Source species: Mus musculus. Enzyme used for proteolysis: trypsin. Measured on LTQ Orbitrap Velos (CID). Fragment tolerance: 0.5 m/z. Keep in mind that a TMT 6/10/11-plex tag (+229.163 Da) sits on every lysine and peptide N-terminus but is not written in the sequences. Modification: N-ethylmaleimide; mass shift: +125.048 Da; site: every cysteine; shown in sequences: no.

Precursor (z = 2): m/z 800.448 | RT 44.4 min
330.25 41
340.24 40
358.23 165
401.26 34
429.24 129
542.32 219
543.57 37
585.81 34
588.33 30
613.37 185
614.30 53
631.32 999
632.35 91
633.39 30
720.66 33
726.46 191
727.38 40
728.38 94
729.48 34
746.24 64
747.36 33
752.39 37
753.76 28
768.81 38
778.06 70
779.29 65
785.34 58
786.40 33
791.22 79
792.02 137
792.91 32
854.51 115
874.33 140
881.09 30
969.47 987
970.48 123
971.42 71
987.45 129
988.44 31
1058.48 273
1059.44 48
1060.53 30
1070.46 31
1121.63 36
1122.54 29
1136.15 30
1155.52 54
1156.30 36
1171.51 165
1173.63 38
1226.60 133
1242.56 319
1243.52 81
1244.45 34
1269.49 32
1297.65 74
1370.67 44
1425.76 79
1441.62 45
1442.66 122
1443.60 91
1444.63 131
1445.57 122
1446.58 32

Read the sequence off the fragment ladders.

With a charge of 2+, the precursor at m/z 800.448 amounts to 1598.881 Da as a neutral molecule.

Here is the y series, read from the C-terminus and starting from water plus a proton (19.018):
y 631.32: +612.30 = a gap that this step does not resolve
y 746.24: +114.92 = D
y 874.33: +128.09 = Q
y 987.45: +113.12 = L/I
y 1058.48: +71.03 = A
y 1171.51: +113.03 = L/I
y 1242.56: +71.05 = A
Remainder from the last y ion to MH+: 357.33 = Q with the terminal +229.16

Series: b; read from: N-terminus; start: a proton (1.007):
b1 358.23: +357.22 = Q with the terminal +229.16
b2 429.24: +71.01 = A
b3 542.32: +113.08 = L/I
b4 613.37: +71.05 = A
b5 726.46: +113.09 = L/I
b6 854.51: +128.05 = Q
b7 969.47: +114.96 = D
b8 1155.52: +186.05 = W
b9 1226.60: +71.08 = A
b10 1297.65: +71.05 = A
b11 1425.76: +128.11 = Q
Taking water and the last b ion from MH+ leaves 156.12 = R

It matches QALALQDWAAQR, which is 1598.873 Da by calculation. The mass differences alone cannot distinguish L from I.

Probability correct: 0.99
Peaks accounted for:
330.25,a(1)
358.23,b(1)
401.26,a(2)
429.24,b(2)
542.32,b(3)
613.37,b(4)
631.32,y(5)
632.35,y(5) 13C
726.46,b(5)
727.38,b(5) 13C
728.38,y(6)-18
729.48,y(6)-18 13C
746.24,y(6)
747.36,y(6) 13C
854.51,b(6)
874.33,y(7)
969.47,b(7)
987.45,y(8)
988.44,y(8) 13C
1058.48,y(9)
1059.44,y(9) 13C
1155.52,b(8)
1171.51,y(10)
1226.60,b(9)
1242.56,y(11)
1243.52,y(11) 13C
1297.65,b(10)
1425.76,b(11)